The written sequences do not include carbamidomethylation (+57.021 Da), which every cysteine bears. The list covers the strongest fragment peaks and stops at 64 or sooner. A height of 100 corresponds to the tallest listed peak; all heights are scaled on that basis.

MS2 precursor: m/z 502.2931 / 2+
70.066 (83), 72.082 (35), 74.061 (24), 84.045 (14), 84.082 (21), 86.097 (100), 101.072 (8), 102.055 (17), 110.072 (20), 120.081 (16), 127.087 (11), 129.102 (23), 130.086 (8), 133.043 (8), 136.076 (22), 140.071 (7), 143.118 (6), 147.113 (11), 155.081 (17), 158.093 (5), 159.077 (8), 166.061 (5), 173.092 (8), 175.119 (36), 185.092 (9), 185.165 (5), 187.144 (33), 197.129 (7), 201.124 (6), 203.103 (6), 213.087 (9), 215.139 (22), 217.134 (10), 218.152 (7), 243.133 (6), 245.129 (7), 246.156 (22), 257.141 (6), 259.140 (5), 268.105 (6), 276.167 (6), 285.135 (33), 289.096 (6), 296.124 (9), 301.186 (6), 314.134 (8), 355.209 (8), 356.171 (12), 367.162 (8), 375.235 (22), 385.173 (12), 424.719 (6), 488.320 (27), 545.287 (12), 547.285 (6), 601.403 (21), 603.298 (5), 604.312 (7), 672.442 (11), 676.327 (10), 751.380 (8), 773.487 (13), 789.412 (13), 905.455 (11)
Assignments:
175.119  y1
276.167  y2
375.235  y3
488.320  y4
601.403  y5
672.442  y6
773.487  y7
158.093  y1-17
259.140  y2-17
213.087  b2-18
314.134  b3-18
385.173  b4-18
102.055  a1
203.103  a2
72.082  immonium V
74.061  immonium T
84.045  immonium E-18
86.097  immonium L/I
Call: ETTALIVTR, near certain
Modifications: none
Formula: C43H78N12O15
Bond coverage: 7 of 8
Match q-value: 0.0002
Neutral mass: 1002.572 Da
Residues the ladder does not order: E1-T2

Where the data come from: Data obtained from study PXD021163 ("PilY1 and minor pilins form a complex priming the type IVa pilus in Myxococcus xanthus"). The sample is from Myxococcus xanthus DK 1622. Conditions of this sample: strain: DK1622 derivative. Digest: trypsin. Data were collected on Q Exactive.